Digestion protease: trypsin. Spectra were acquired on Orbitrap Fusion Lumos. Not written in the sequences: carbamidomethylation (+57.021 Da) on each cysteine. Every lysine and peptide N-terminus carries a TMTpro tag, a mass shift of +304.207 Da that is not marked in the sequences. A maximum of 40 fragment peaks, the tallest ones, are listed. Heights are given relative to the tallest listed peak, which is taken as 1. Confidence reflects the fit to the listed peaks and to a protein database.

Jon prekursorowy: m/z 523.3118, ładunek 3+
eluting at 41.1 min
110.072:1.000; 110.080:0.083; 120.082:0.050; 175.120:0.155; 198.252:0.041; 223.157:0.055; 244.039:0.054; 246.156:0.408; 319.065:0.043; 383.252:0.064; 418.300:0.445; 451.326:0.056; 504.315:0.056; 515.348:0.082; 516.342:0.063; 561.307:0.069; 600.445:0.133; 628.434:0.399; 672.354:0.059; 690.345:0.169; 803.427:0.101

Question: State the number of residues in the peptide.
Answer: 11 amino acid residues.

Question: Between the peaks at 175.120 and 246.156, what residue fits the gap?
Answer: The gap comes to 71.036. The residue that fits is alanine (A), residue mass 71.037.

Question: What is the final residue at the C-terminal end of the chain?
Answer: Arginine (R)

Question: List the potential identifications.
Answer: LPLHIELSDAR
Match confidence: confident, 99%

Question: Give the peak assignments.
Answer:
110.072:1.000 imm(H); 110.080:0.083 none; 120.082:0.050 none; 175.120:0.155 y1; 198.252:0.041 none; 223.157:0.055 none; 244.039:0.054 none; 246.156:0.408 y2; 319.065:0.043 none; 383.252:0.064 b4(2+); 418.300:0.445 b1; 451.326:0.056 none; 504.315:0.056 b6(2+); 515.348:0.082 b2; 516.342:0.063 none; 561.307:0.069 y5; 600.445:0.133 a3; 628.434:0.399 b3; 672.354:0.059 none; 690.345:0.169 y6; 803.427:0.101 y7